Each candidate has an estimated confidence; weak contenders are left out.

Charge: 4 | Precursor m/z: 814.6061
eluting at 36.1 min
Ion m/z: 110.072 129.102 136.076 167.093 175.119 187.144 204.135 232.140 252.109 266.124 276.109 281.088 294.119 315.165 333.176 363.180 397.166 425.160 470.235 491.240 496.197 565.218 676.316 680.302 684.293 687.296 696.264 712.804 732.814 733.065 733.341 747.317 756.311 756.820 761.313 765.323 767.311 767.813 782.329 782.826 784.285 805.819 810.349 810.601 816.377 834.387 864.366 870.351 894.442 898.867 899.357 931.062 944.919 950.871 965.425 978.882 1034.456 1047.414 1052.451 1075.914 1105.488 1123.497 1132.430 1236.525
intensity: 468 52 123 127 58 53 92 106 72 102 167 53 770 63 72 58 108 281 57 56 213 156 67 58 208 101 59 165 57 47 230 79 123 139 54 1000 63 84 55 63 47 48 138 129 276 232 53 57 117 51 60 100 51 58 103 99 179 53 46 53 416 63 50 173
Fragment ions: 110.072 (H immonium); 712.804 (y11^2+); 810.349 (precursor-17^4+); 810.601 (precursor-17^4+ M+1); 167.093 (y3^2+); 136.076 (Y immonium); 978.882 (y16^2+); 204.135 (y2); 333.176 (y3); 315.165 (y3-18); 470.235 (y4); 761.313 (y12-18^2+); 1047.414 (y17^2+); 187.144 (a2); 1075.914 (y18^2+); 129.102 (y1-18); 898.867 (y15^2+)
Sequences that fit:
* LTNHSLYLYGHC(cam)AEGDC(cam)REDEH(cam)AHEGK [15%]
* LTNHSLYLYGHC(cam)AE(cam)GDC(cam)REDEHAHEGK [5%]
* LTNHSLYLYGHC(cam)AEGD(cam)C(cam)REDEHAHEGK [5%]
* other [75%]
The doubt is over which residue is modified.
Precursor neutral mass: 3254.395 Da

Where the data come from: The proteins underwent trypsin digestion. Instrument: Q Exactive HF; fragmentation: HCD.